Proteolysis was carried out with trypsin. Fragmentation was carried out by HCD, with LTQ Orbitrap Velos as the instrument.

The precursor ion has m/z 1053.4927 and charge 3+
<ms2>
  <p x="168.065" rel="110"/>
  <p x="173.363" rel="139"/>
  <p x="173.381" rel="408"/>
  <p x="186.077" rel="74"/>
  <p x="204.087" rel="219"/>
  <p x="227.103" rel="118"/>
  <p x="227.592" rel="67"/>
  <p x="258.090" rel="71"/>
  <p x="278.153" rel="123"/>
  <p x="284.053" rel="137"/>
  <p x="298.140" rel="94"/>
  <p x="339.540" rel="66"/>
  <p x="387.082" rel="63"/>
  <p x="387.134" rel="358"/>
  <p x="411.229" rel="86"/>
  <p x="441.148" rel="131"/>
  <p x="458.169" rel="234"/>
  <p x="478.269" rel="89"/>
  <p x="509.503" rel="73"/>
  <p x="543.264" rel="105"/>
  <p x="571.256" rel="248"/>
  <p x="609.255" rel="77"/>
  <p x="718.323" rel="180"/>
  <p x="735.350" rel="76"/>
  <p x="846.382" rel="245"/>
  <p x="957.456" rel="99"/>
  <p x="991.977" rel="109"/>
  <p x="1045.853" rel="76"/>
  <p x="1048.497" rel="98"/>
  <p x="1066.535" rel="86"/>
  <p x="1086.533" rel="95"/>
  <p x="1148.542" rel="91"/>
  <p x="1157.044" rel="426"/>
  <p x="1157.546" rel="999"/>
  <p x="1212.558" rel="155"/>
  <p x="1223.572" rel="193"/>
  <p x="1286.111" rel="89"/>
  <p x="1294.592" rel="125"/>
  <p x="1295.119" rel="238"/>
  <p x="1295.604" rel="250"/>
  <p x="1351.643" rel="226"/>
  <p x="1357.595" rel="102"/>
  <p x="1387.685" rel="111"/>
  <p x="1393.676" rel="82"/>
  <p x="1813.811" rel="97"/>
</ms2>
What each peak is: 258.090 [b2+], 278.153 [y2+], 387.134 [b3+], 478.269 [y4+], 1223.572 [y10+], 1393.676 [y12+]
Putative IDs:
#1 C(cam)PESLFQPAFLGMESAGIHETTYNSIMK (0.90)
Elemental formula: C139H212N34O44S3
Calculated mass: 3157.4559 Da
Precursor error: +0.1 ppm
Intensity explained: 12%
Bonds covered: 6 of 27
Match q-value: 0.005